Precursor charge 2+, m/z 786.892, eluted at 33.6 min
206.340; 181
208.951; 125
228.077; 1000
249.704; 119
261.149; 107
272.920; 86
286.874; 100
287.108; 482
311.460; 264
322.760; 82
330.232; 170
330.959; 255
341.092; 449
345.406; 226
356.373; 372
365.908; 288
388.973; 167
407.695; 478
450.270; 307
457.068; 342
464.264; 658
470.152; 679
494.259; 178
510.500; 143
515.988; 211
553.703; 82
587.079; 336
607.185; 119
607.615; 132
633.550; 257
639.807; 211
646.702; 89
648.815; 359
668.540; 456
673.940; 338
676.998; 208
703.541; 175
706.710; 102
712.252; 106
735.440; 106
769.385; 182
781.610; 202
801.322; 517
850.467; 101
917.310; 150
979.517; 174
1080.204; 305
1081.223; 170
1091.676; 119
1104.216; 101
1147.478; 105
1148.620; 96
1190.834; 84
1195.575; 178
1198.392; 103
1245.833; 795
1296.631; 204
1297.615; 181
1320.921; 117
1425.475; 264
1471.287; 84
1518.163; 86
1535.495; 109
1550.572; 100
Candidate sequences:
* YLTSEEDLKAFEK [probable, 90%]
Explained intensity: 11%; Bonds covered: 7 of 12; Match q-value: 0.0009; Residues whose order the peaks leave open: Y1-L2, S4-E5, L8-K9, A10-F11, E12-K13
Ion assignments:
648.815,y11++
639.807,y11-H2O++
1296.631,y11+
1297.615,b11+
494.259,y4+
1195.575,y10+
979.517,y8+
735.440,y6+
850.467,y7+

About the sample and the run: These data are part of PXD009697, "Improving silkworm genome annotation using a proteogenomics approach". Sample origin: Bombyx mori. The digest was prepared with trypsin. What were the spectra measured on? LTQ Orbitrap.